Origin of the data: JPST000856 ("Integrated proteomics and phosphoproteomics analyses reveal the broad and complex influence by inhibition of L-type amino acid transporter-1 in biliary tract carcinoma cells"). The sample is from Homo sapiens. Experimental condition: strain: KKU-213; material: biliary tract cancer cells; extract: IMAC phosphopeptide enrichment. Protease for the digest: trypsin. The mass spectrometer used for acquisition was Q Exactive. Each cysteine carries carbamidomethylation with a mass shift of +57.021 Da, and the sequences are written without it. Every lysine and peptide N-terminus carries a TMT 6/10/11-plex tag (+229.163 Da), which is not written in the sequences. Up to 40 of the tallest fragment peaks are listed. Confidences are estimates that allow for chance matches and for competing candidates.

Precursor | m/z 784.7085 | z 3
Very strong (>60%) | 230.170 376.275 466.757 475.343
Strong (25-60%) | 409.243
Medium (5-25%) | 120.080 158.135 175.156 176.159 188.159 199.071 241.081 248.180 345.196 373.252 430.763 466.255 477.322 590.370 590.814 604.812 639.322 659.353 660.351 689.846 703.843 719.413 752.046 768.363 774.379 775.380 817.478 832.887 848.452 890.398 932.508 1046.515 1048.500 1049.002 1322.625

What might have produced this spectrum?
DKDDFES[+79.9663]EEEDVK
Assignment confidence: secure

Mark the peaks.
120.080 imm F, 230.170 cleaved tag, 345.196 b(1), 376.275 y(1), 409.243 b(3)++, 466.757 b(4)++, 475.343 y(2), 590.370 y(3), 604.812 b(6)++, 639.322 b(7)-H3PO4++, 703.843 b(8)-H3PO4++, 719.413 y(4), 752.046 parent-H3PO4+++, 768.363 b(9)-H3PO4++, 817.478 b(3), 832.887 b(10)-H3PO4++, 848.452 y(5), 890.398 b(11)-H3PO4++, 932.508 b(4), 1046.515 y(7)-H3PO4, 1322.625 y(9)-H3PO4

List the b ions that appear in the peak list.
b1, b3, b4 and b6.

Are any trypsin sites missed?
missed=1; after K2.

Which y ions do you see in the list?
y1, y2, y3, y4 and y5.